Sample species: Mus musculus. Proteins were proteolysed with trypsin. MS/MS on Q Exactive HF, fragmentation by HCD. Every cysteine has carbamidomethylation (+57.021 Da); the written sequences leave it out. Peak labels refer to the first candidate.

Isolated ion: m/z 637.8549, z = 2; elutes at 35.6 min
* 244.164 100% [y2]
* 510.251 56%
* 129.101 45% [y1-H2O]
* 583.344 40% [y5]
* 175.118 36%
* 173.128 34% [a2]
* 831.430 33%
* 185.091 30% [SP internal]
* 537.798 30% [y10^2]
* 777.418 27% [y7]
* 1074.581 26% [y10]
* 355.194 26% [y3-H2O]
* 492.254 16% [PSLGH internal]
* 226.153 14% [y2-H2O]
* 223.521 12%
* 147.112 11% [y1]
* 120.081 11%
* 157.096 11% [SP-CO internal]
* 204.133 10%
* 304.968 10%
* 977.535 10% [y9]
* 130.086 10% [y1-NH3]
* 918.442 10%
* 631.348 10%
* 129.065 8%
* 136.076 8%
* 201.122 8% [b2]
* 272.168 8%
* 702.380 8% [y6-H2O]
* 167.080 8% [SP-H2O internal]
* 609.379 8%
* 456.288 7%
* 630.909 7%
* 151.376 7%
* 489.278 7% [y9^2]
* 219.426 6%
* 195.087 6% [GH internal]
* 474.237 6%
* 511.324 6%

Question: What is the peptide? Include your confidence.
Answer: ISPSLGHPLEPK (0.99)

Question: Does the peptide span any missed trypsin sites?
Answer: No, none.

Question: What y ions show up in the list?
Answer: y1, y2, y5, y7, y9 and y10.

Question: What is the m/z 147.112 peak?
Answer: The peak at m/z 147.112 belongs to y1, i.e. the last residue (K), charge 1+.